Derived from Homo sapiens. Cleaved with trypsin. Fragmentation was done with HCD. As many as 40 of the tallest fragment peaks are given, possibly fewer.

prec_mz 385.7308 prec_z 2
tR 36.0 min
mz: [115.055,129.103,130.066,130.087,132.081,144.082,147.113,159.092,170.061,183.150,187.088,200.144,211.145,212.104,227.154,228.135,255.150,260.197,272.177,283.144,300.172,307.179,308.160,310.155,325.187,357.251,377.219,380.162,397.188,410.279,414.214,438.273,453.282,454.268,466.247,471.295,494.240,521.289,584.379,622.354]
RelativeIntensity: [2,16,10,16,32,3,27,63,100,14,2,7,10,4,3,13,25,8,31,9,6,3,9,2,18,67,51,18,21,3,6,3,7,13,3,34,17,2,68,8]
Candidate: WLNPLK
Reliability: very strong
Modifications: none
Formula: C38H59N9O8
Intensity explained: 68%
From protein: Structural maintenance of chromosomes protein 5 (SMC5, Q8IY18)
Location: 928-933
Protein's organism: Homo sapiens
Precursor neutral mass: 769.447 Da
Order not shown by the fragments: none
Fragment matches:
| m/z | ion |
|---|---|
| 129.103 | y1-H2O |
| 130.087 | y1-NH3 |
| 147.113 | y1 |
| 159.092 | immonium W |
| 183.150 | int(PL-CO) |
| 211.145 | int(PL) |
| 212.104 | int(NP) |
| 228.135 | int(LN) |
| 260.197 | y2 |
| 272.177 | a2 |
| 300.172 | b2 |
| 325.187 | int(LNP) |
| 357.251 | y3 |
| 377.219 | precursor-NH3^2+ |
| 397.188 | b3-NH3 |
| 414.214 | b3 |
| 438.273 | int(LNPL) |
| 453.282 | y4-H2O |
| 454.268 | y4-NH3 |
| 471.295 | y4 |
| 494.240 | b4-NH3 |
| 584.379 | y5 |